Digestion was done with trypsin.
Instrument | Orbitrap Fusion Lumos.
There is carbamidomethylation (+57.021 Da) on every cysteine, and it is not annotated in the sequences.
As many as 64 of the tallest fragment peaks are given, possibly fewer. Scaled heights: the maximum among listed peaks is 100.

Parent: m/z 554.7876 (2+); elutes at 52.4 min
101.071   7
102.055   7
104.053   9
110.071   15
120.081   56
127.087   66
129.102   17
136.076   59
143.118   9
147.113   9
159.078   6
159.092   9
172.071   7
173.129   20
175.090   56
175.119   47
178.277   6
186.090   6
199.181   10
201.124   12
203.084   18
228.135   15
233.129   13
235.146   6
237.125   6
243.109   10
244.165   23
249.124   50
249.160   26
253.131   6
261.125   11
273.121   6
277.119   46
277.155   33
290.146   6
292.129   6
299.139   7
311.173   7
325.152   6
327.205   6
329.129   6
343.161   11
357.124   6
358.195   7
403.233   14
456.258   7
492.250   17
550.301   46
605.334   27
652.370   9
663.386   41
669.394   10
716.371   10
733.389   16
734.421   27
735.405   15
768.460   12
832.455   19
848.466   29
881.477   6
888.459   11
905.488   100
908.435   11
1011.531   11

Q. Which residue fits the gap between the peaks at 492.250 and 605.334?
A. The step is 113.084; leucine or isoleucine (L/I) has residue mass 113.084 and matches it.

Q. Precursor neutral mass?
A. The value is 1107.561 Da, the product of (m/z − 1.00728) and 2.

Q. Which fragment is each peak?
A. 147.113 y1; 244.165 y2; 492.250 y4; 605.334 y5; 733.389 y6; 832.455 y7; 277.119 b2; 129.102 y1-H2O; 327.205 y3-CH4SO; 669.394 y6-CH4SO; 716.371 y6-NH3; 358.195 y6-H2O++; 768.460 y7-CH4SO; 249.124 a2; 101.071 immonium Q; 102.055 immonium E; 104.053 immonium M; 120.081 immonium F

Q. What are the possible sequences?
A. {"FEVQITM[+15.9949]PK": "99%"}

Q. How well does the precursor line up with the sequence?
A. The calculated m/z equals 554.7890; accordingly, the error equals -2.5 ppm.

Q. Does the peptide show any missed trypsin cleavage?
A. Count: 0.